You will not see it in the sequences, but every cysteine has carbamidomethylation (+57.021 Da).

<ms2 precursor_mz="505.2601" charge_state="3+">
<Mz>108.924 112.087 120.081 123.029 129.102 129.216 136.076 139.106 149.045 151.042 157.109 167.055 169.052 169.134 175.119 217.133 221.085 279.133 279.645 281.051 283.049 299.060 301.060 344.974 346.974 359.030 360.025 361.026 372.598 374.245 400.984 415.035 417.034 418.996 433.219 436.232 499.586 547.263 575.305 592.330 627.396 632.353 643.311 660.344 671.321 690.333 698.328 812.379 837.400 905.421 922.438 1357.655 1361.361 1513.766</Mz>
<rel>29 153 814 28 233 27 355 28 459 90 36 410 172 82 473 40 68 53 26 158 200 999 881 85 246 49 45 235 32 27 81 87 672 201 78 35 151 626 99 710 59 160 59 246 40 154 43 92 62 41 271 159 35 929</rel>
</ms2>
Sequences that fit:
#1 RFENIFDNFRR, 99%
Modifications: none
Monoisotopic mass: 1512.7586 Da
Share of listed intensity explained: 45%
Neutral mass: 1512.758 Da
Residues whose order the peaks leave open: F2-E3, F6-D7, N8-R10
Annotated peaks:
m/z 112.087: imm(R-NH3)
m/z 120.081: imm(F)
m/z 157.109: y1-H2O+
m/z 175.119: y1+
m/z 433.219: b3+
m/z 499.586: prec-NH3+++
m/z 547.263: b4+
m/z 575.305: y4-NH3+
m/z 592.330: y4+
m/z 632.353: a5+
m/z 643.311: b5-NH3+
m/z 660.344: b5+
m/z 690.333: y5-NH3+
m/z 837.400: y6-NH3+
m/z 905.421: b7-NH3+
m/z 922.438: b7+
m/z 1357.655: y10+
m/z 1513.766: prec+

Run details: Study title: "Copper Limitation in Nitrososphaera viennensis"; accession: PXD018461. The sample was obtained from Nitrososphaera viennensis EN76. Sample conditions: strain: EN76; material: cells; treatment: copper limitation (TETA chelator); time: 13 days; extract: TRIzol protein extract. The protease here was trypsin. Run on Q Exactive Plus. These are deconvoluted peaks, so an ion of higher charge, the precursor included, can appear at its 1+ m/z.